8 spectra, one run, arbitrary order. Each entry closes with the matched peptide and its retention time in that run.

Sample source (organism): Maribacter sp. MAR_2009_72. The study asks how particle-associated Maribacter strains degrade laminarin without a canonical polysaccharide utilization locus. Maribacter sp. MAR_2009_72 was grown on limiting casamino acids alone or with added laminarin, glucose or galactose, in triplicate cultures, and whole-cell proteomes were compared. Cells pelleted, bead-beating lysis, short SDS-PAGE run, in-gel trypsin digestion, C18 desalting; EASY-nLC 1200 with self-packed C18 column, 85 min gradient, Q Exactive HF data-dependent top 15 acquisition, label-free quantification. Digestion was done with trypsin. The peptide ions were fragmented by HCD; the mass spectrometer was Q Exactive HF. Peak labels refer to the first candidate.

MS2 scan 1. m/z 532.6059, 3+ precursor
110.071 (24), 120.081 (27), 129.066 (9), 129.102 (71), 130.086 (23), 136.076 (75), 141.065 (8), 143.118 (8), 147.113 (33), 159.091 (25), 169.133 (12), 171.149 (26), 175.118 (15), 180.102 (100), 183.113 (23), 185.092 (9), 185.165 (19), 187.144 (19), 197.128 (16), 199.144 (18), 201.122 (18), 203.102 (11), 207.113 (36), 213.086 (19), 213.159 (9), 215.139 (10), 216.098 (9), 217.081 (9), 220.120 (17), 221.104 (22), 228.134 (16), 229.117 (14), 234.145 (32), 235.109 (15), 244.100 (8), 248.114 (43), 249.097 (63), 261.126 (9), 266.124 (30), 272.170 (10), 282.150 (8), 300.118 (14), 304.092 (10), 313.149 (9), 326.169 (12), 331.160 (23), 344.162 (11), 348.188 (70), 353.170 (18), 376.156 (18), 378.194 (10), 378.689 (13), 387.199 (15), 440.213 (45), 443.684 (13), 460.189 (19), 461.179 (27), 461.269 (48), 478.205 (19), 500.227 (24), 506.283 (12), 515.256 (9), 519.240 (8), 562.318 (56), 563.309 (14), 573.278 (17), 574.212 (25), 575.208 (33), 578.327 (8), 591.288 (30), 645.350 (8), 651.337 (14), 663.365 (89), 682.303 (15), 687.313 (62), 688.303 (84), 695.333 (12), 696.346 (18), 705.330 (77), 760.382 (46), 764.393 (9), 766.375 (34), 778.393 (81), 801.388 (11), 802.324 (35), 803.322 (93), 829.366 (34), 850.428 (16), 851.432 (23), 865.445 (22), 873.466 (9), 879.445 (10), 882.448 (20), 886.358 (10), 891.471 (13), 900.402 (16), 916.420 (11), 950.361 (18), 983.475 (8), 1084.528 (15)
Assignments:
mz,ion
110.071,Imm-H
129.102,y1-H2O
130.086,y1-NH3
147.113,y1
185.092,internal PD-CO
187.144,internal TI-CO
197.128,internal TI-H2O
201.122,internal DL-CO
203.102,internal TT
213.086,internal PD
215.139,internal TI
217.081,internal DT
228.134,internal LN
229.117,internal DL
234.145,y2
248.114,b2-H2O
249.097,b2-NH3
266.124,b2
326.169,internal PDL
331.160,y3-NH3
344.162,b6-H2O++
348.188,y3
353.170,b6++
440.213,internal PDLN
460.189,b4-H2O
461.179,b4-NH3
461.269,y4
478.205,b4
562.318,y5
573.278,b5-H2O
591.288,b5
645.350,y6-H2O
663.365,y6
687.313,b6-H2O
688.303,b6-NH3
705.330,b6
760.382,y7-H2O
778.393,y7
801.388,b7-NH3
873.466,y8-H2O
891.471,y8
916.420,b8-NH3
Putative peptide: QHPDLNLDTTINSK, probability 0.99
Retention time: 37.7 min

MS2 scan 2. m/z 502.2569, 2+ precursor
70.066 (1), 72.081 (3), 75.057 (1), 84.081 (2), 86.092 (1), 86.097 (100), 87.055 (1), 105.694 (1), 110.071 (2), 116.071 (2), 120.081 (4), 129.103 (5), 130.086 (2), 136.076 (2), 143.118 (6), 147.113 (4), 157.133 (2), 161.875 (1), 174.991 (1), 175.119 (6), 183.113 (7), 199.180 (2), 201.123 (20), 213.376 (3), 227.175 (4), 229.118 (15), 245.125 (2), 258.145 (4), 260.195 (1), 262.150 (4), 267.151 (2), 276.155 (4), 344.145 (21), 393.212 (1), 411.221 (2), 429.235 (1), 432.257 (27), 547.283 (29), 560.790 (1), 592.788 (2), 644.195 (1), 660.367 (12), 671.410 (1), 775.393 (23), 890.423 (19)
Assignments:
mz,ion
86.097,Imm-L/I
175.119,y1
201.123,a2
229.118,b2
245.125,y2-NH3
258.145,internal GIS
262.150,y2
344.145,b3
432.257,y4
547.283,y5
660.367,y6
775.393,y7
890.423,y8
Putative peptide: IDDIDGISR, probability 0.99
Retention time: 37.2 min

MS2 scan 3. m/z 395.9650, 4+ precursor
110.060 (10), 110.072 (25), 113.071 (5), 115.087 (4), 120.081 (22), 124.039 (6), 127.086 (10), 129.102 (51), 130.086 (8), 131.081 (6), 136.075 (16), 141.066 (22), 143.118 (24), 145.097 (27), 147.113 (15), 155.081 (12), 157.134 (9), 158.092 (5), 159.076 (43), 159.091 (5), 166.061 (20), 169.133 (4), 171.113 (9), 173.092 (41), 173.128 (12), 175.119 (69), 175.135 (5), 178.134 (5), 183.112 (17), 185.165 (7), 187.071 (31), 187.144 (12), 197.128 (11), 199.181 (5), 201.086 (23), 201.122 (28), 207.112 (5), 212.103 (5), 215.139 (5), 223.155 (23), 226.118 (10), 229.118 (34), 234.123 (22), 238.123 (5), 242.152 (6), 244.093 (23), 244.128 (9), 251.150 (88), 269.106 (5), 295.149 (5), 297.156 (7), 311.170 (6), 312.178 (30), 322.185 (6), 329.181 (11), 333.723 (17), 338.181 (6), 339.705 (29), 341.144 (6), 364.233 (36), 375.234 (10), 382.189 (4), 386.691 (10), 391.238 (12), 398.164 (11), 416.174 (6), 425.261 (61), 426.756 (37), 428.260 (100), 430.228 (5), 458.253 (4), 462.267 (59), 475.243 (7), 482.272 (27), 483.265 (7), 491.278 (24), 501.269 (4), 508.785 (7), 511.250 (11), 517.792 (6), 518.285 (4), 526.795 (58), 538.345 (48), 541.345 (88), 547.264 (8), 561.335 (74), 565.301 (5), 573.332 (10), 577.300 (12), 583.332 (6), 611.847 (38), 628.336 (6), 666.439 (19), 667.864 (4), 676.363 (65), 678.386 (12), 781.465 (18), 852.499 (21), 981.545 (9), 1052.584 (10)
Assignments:
mz,ion
110.072,Imm-H
145.097,a2
155.081,b2-H2O
158.092,y1-NH3
173.092,b2
175.119,y1
212.103,b3-H2O
242.152,internal GIA
244.093,internal GEG
295.149,y2-NH3
312.178,y2
333.723,y5++
341.144,b4-H2O
364.233,internal IIH
391.238,y6++
398.164,b5-H2O
416.174,b5
425.261,y3
426.756,y7++
482.272,y8-H2O++
491.278,y8++
511.250,b6-H2O
517.792,y9-H2O++
518.285,y9-NH3++
526.795,y9++
538.345,y4
583.332,y10++
611.847,y11++
666.439,y5
676.363,y12++
781.465,y6
852.499,y7
981.545,y8
1052.584,y9
Putative peptide: ATGEGIAEADKIIHR, probability 0.99
Retention time: 35.9 min

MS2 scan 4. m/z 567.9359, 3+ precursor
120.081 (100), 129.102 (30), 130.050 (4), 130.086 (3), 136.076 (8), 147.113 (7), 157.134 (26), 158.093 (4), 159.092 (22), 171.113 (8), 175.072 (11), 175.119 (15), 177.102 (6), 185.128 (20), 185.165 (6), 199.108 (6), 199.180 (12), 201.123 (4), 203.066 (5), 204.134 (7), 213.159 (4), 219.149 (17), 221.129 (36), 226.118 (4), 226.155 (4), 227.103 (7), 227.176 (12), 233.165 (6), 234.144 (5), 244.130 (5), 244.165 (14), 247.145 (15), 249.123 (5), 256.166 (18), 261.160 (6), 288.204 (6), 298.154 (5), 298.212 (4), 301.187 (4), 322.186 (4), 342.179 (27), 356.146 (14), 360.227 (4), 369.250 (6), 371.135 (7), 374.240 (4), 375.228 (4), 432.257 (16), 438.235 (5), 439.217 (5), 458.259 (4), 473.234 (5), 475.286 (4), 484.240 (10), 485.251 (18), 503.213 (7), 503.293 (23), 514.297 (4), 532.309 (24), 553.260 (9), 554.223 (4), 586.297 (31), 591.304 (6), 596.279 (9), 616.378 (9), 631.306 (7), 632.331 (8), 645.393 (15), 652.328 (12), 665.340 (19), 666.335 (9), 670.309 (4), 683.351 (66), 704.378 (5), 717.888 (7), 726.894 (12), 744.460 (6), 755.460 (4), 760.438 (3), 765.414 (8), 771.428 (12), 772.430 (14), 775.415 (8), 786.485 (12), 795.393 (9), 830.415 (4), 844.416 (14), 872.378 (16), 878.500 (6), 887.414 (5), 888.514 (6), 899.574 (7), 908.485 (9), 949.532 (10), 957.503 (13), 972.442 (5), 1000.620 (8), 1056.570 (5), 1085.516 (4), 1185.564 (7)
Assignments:
mz,ion
120.081,Imm-F
136.076,Imm-Y
158.093,y1-NH3
159.092,Imm-W
175.072,a2
175.119,y1
203.066,b2
322.186,y2
342.179,y5++
356.146,internal PEE
371.135,b3-H2O
484.240,internal KPEE
485.251,y3
503.213,internal PEEF
586.297,y4
596.279,b5-H2O
665.340,y5-H2O
683.351,y5
830.415,y6
872.378,b7
1185.564,y9
Putative peptide: DSWKPEEFPTYFR, probability 0.99
Probable co-eluting peptide: GFDKPEIGIVLGTGLGK (3+), giving y1 147.113, y2 204.134, y4 374.240, y5 475.286, y6 532.309, y7 645.393, y8 744.460, b8 844.416, b9 957.503, b10 1056.570
Retention time: 61.4 min

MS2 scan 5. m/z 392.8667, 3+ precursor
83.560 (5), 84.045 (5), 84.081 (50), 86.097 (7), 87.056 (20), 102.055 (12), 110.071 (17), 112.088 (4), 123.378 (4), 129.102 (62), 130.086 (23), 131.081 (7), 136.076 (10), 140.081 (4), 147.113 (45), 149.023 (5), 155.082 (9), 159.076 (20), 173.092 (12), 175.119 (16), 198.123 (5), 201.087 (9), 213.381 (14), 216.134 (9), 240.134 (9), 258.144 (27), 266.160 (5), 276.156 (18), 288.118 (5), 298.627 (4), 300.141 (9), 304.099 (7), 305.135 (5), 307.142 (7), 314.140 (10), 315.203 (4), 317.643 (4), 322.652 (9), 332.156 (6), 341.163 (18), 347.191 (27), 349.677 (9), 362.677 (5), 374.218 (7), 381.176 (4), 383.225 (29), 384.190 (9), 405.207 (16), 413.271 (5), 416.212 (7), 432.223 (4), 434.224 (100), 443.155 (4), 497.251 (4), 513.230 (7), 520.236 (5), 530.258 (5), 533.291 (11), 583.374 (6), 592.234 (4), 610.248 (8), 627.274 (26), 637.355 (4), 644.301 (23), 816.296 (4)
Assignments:
mz,ion
84.045,Imm-E-H2O
84.081,Imm-K-NH3
87.056,Imm-N
102.055,Imm-E
129.102,y1-H2O
130.086,y1-NH3
131.081,internal SA-CO
147.113,y1
159.076,internal SA
173.092,internal AE-CO
198.123,b2-H2O
201.087,internal AE
216.134,b2
258.144,y2-H2O
276.156,y2
288.118,internal SAE
314.140,b6-NH3++
322.652,b6++
347.191,y3
416.212,b4
434.224,y4
513.230,b5-NH3
530.258,b5
533.291,y5
627.274,b6-NH3
644.301,b6
Putative peptide: SKAENNVSAEK, probability 0.99
Retention time: 8.3 min

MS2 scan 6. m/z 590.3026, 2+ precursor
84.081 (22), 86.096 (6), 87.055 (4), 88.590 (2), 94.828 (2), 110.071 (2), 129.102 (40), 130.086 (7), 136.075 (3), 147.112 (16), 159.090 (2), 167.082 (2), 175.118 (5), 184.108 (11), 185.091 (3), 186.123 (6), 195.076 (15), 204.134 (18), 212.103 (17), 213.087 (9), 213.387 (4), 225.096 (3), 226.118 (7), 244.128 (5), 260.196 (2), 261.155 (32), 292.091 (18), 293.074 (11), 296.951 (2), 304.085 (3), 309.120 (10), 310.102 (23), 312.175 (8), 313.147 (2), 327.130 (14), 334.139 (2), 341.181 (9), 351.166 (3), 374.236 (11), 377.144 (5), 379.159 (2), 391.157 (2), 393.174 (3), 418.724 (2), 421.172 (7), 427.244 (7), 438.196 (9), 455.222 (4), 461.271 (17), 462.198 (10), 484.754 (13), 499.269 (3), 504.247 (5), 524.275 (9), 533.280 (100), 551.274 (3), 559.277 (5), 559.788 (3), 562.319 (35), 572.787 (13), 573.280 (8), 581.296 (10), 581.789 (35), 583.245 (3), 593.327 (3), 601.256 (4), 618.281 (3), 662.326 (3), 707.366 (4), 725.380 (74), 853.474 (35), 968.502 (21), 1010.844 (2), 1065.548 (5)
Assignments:
mz,ion
84.081,Imm-K-NH3
86.096,Imm-L/I
87.055,a1
129.102,y1-H2O
130.086,y1-NH3
136.075,Imm-Y
147.112,y1
184.108,a2
185.091,internal PD-CO
186.123,y2-H2O
195.076,b2-NH3
204.134,y2
212.103,b2
213.087,internal PD
244.128,y3-NH3
261.155,y3
309.120,b3-H2O
310.102,b3-NH3
327.130,b3
341.181,internal PDK
351.166,b6-H2O++
374.236,y4
418.724,y8-NH3++
427.244,y8++
438.196,b4-NH3
455.222,b4
461.271,y5
484.754,y9++
504.247,internal PDKY
524.275,y10-H2O++
533.280,y10++
562.319,y6
581.296,precursor-H2O++
581.789,precursor-NH3++
601.256,b5-NH3
618.281,b5
707.366,y7-H2O
725.380,y7
853.474,y8
968.502,y9
1065.548,y10
Putative peptide: NPDKYTSLGGK, probability 0.99
Retention time: 20.9 min

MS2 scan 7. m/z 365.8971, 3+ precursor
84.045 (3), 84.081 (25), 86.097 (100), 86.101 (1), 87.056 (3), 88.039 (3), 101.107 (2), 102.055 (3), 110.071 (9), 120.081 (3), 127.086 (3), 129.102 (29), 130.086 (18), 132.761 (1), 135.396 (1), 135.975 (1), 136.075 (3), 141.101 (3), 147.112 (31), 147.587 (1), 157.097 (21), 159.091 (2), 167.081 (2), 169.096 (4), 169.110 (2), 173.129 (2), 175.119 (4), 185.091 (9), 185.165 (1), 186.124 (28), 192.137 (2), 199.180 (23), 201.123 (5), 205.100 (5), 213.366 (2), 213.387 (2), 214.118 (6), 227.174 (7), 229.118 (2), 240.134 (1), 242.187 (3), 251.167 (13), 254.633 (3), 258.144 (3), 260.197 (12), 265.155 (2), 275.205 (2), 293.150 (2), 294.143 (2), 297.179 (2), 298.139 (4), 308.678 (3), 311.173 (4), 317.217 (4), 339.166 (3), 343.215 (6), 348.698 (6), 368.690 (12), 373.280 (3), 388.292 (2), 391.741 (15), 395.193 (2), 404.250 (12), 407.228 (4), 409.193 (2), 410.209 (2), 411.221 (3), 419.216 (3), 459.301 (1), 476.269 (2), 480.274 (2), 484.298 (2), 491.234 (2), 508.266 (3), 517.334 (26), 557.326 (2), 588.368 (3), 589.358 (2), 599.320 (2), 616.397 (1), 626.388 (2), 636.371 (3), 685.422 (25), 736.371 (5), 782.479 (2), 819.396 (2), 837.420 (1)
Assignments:
mz,ion
84.045,Imm-E-H2O
84.081,Imm-K-NH3
86.097,Imm-L/I
101.107,Imm-K
102.055,Imm-E
129.102,y1-H2O
130.086,y1-NH3
141.101,internal PA-CO
147.112,y1
157.097,internal SP-CO
167.081,internal SP-H2O
169.096,internal PA
173.129,internal LS-CO
185.091,internal SP
199.180,a2
201.123,internal LS
227.174,b2
242.187,internal IK
275.205,y2
298.139,internal PAE
343.215,y6++
388.292,y3
391.741,y7++
395.193,internal PPAE
411.221,internal PAEI
517.334,y4
588.368,y5
636.371,internal PPAEIK
685.422,y6
782.479,y7
Putative peptide: LLSPPAEIKK, probability 0.99
Retention time: 27.9 min

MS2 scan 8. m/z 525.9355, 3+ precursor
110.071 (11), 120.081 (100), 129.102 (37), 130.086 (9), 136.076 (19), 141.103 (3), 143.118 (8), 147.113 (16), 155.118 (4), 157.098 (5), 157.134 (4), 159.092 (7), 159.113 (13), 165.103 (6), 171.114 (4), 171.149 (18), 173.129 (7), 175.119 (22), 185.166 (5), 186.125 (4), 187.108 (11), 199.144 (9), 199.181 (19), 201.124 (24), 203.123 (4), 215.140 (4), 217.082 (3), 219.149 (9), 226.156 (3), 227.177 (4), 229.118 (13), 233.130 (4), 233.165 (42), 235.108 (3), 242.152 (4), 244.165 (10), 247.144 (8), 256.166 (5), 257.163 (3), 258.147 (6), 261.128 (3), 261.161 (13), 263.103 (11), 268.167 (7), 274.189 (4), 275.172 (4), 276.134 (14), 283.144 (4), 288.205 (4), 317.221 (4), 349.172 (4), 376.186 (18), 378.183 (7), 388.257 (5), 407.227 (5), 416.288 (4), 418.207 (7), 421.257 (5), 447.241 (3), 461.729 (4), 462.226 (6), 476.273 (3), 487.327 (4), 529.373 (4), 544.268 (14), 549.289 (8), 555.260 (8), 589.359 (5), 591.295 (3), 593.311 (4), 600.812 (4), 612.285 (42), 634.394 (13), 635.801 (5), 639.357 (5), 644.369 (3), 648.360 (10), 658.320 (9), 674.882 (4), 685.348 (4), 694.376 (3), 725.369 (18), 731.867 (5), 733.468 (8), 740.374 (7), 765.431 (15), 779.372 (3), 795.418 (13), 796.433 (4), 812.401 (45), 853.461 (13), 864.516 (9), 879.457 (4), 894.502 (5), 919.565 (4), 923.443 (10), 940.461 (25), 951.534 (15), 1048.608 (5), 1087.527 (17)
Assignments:
mz,ion
110.071,Imm-H
120.081,Imm-F
143.118,internal IG-CO
171.114,internal IG
173.129,internal SI-CO
175.119,y1
201.124,internal SI
229.118,internal DI
233.165,a2
235.108,internal FD-CO
258.147,internal SIG
261.161,b2
263.103,internal FD
276.134,internal FQ
376.186,b3
418.207,y3
461.729,y8-H2O++
462.226,y8-NH3++
544.268,y9++
555.260,y4
600.812,y10++
612.285,y5
658.320,y11++
725.369,y6
731.867,y12++
812.401,y7
923.443,y8-NH3
940.461,y8
1087.527,y9
Putative peptide: IFDIFQSIGHNER, probability 0.99
Probable co-eluting peptide: VSVMFVIQK (2+), giving y1 147.113, b2 187.108, y2 275.172, y3 388.257, y4 487.327, y5 634.394, y6 765.431, y8 951.534
Retention time: 64.0 min